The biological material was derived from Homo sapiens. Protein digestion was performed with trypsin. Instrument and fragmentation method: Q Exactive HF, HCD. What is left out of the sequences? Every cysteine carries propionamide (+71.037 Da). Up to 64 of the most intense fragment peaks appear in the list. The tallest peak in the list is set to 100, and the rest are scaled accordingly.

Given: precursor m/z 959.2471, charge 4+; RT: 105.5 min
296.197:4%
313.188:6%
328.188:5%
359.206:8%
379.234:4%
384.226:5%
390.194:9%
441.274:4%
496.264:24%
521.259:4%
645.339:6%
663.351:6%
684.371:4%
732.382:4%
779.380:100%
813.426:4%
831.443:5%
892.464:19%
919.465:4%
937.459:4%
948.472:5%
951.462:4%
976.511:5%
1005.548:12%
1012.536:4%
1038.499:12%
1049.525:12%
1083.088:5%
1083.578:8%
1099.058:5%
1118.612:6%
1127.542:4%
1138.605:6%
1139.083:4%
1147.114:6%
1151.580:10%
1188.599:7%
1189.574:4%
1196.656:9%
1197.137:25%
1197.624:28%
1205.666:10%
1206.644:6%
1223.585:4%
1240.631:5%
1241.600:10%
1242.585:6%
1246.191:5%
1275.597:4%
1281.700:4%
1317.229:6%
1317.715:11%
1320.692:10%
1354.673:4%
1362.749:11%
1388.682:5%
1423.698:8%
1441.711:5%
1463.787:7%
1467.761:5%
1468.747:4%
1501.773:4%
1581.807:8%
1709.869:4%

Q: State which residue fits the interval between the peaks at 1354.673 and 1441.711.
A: The interval measures 87.038 and matches serine (S), residue mass 87.032.

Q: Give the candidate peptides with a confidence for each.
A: {"FGTPLFSVYDNLSPVVTTWQNFDSLLIPADHPSR": 0.90}

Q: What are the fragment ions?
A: 359.206 = y3, 496.264 = y4, 779.380 = y7, 390.194 = y7++, 892.464 = y8, 1005.548 = y9, 1205.666 = y11, 1320.692 = y12, 1467.761 = y13, 1581.807 = y14, 1709.869 = y15, 948.472 = y16++, 1049.525 = y18++, 1099.058 = y19++, 1240.631 = y22++, 663.351 = b6, 1127.542 = b10, 1354.673 = b12, 1441.711 = b13, 1188.599 = y21-NH3++, 645.339 = b6-H2O, 831.443 = b8-H2O, 1223.585 = b11-H2O, 1423.698 = b13-H2O, 296.197 = internal-PVV, 684.371 = internal-PVVTTW

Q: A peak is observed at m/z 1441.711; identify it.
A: m/z 1441.711 represents b13, namely the first 13 residues (FGTPLFSVYDNLS), charge 1+.